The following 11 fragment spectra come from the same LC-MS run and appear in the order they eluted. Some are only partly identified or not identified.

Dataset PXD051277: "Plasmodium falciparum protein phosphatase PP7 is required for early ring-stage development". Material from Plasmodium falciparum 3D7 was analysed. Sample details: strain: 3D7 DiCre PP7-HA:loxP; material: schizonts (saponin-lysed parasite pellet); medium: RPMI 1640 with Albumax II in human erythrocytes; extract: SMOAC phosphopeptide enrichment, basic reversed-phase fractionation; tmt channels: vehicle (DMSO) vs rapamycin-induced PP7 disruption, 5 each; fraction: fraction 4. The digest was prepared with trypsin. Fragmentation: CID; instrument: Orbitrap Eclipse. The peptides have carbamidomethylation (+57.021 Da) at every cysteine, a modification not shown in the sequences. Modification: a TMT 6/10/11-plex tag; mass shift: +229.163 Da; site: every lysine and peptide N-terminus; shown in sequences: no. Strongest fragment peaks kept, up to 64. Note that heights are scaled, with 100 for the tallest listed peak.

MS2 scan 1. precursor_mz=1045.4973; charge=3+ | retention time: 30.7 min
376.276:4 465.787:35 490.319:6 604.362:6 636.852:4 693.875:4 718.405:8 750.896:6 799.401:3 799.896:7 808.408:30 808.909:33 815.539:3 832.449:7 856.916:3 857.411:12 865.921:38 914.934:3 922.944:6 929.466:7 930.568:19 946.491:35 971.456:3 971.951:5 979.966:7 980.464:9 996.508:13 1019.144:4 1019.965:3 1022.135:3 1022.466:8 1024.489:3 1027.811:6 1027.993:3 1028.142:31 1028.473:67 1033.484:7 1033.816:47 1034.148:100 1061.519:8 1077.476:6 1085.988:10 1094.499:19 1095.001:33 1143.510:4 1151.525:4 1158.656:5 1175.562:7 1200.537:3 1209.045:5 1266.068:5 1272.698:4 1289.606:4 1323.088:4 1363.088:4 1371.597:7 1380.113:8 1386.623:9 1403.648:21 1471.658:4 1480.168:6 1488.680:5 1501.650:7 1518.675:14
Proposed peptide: EKVDNNNNNDDNNNDNNNNNK isolated at M+1, probable, 90%
Theoretical neutral mass: 3132.4661 Da
Peaks accounted for: {"376.276": "y1", "465.787": "b4++", "490.319": "y2", "604.362": "y3", "636.852": "b7++", "693.875": "b8++", "718.405": "y4", "750.896": "b9++", "799.401": "b10-H2O++", "799.896": "b10-NH3++", "808.408": "b10++", "808.909": "b10++ M+1", "815.539": "b3", "832.449": "y5", "856.916": "b11-H2O++", "857.411": "b11-NH3++", "865.921": "b11++", "922.944": "b12++", "929.466": "y6-NH3", "930.568": "b4", "946.491": "y6", "971.456": "b13-NH3++", "971.951": "b13-NH3++ M+1", "979.966": "b13++", "980.464": "b13++ M+1", "1028.473": "b14-NH3++", "1061.519": "y7", "1085.988": "b15-NH3++", "1094.499": "b15++", "1095.001": "b15++ M+1", "1151.525": "b16++", "1158.656": "b6", "1175.562": "y8", "1272.698": "b7", "1289.606": "y9", "1386.623": "y10-NH3", "1403.648": "y10", "1501.650": "y11-NH3", "1518.675": "y11"}

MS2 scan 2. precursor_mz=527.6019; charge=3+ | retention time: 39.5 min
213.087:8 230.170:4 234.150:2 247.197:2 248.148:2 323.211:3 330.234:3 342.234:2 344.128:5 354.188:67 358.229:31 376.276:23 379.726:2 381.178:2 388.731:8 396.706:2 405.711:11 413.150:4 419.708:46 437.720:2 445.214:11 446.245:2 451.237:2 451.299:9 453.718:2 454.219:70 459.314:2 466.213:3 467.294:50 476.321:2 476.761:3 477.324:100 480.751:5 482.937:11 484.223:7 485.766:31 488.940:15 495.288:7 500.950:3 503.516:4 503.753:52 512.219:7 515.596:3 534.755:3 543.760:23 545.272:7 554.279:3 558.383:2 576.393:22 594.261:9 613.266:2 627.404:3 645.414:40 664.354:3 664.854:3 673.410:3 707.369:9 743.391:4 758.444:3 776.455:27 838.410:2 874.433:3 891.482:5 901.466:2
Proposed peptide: unassigned

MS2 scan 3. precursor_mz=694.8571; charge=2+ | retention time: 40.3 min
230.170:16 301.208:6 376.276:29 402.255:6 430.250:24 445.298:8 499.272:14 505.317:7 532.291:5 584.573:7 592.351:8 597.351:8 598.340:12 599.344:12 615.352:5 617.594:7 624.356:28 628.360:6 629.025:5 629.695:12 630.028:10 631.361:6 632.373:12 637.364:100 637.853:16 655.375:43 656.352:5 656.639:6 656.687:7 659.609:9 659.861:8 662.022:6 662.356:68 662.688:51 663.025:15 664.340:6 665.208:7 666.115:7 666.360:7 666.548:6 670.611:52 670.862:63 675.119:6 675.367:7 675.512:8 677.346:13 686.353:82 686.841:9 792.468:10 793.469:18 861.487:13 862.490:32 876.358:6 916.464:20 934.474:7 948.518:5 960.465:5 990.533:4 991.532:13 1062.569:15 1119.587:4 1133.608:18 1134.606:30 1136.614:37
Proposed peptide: AES(ph)VTSEK, probable, 95%
Theoretical neutral mass: 1387.7002 Da; Protein: Polyadenylate-binding protein-interacting protein 1, putative (PF3D7_1107300, Q8IIS9); Organism: Plasmodium falciparum
Peaks accounted for: {"230.170": "intact tag", "301.208": "b1", "376.276": "y1", "402.255": "a2", "430.250": "b2", "499.272": "b3-H3PO4", "505.317": "y2", "592.351": "y3", "598.340": "b4-H3PO4", "792.468": "y5", "861.487": "y6-H3PO4", "990.533": "y7-H3PO4"}

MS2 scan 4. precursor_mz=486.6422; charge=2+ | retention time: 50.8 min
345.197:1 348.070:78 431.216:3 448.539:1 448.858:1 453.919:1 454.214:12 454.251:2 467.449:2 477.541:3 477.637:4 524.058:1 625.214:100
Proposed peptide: unknown

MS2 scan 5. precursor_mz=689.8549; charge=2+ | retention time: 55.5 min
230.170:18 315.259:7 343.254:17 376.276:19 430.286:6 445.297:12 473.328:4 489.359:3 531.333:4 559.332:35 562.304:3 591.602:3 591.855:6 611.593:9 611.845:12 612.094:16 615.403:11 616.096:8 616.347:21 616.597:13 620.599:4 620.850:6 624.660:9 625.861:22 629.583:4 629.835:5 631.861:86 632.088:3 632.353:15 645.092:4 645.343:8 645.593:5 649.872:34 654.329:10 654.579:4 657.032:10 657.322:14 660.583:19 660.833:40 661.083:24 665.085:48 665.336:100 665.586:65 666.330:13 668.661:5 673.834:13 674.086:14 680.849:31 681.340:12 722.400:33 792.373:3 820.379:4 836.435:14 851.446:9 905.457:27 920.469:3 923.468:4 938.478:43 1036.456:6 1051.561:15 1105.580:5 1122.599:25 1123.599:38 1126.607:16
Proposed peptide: LSEYNS(ph)K, probable, 90%
Theoretical neutral mass: 1377.6947 Da; Protein: Rab GTPase activator, putative (PF3D7_1467900, Q8IKF8); Organism: Plasmodium falciparum
Peaks accounted for: {"230.170": "intact tag", "315.259": "a1", "343.254": "b1", "376.276": "y1", "430.286": "b2", "445.297": "y2-H3PO4", "531.333": "a3", "559.332": "b3", "657.322": "y3", "680.849": "p-H2O++", "681.340": "p-NH3++", "820.379": "y4", "836.435": "b5", "851.446": "y5-H3PO4", "905.457": "b6-H3PO4", "938.478": "y6-H3PO4", "1036.456": "y6"}

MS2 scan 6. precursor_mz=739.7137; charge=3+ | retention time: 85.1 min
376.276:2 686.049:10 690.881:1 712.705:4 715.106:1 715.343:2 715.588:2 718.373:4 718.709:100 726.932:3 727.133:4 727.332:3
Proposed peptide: no peptide assigned

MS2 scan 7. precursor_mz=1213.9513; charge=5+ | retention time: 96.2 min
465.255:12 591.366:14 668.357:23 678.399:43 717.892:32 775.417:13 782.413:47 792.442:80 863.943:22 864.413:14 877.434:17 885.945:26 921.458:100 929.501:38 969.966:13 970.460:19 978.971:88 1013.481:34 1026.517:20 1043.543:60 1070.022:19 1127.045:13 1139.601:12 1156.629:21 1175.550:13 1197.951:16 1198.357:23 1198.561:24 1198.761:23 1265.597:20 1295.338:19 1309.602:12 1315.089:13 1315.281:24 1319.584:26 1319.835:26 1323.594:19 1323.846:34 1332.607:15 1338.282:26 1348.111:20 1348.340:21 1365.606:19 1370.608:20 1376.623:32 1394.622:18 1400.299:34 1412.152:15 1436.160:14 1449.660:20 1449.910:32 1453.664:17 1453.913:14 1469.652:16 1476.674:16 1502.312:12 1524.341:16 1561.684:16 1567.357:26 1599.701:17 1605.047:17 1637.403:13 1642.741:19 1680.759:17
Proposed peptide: unassigned

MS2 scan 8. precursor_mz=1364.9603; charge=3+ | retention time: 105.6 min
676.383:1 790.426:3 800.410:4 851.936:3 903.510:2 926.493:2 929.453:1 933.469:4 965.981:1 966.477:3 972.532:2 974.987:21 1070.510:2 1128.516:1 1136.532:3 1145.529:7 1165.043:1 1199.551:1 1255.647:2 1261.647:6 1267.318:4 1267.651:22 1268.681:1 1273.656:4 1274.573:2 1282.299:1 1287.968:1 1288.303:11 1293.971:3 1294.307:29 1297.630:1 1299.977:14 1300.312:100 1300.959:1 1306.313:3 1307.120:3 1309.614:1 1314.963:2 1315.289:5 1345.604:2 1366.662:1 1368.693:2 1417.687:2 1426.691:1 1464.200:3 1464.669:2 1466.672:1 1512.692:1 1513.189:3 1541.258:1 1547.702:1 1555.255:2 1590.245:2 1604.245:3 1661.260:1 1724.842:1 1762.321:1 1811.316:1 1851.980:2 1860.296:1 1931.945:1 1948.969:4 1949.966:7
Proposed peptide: no reliable match

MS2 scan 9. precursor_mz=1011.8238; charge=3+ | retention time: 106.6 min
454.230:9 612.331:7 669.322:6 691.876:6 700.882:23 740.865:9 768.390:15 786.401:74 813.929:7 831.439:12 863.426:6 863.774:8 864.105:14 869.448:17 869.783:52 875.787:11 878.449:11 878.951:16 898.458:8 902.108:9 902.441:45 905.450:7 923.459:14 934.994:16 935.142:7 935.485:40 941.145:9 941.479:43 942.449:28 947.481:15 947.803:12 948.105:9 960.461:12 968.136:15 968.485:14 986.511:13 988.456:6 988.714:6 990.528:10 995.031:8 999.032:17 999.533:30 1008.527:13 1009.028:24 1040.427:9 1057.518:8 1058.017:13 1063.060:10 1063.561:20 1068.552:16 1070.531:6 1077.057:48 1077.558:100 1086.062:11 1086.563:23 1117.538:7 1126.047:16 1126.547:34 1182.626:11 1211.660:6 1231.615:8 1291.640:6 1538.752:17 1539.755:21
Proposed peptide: none found

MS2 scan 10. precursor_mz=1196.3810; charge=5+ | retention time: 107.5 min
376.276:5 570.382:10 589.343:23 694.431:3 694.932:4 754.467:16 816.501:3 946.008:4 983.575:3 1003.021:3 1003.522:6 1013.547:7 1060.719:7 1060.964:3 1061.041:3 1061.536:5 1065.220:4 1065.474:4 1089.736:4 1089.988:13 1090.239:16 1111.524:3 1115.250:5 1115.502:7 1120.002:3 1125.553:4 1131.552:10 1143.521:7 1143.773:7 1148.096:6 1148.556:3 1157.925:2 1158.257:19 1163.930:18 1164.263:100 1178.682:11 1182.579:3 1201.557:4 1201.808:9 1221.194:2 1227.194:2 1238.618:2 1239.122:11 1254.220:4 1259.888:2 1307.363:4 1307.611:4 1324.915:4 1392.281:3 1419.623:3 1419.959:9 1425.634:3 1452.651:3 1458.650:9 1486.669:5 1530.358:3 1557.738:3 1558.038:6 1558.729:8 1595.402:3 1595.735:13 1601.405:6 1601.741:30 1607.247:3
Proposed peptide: no reliable match

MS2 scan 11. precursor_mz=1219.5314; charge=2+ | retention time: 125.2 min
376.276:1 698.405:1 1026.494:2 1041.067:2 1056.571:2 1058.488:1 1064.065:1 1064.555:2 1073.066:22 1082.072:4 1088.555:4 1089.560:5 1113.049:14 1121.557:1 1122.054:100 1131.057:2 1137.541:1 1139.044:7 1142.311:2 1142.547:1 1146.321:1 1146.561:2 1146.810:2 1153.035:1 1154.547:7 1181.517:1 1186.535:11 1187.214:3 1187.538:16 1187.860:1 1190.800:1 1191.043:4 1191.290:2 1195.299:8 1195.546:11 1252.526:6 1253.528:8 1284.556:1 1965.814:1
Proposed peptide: unassigned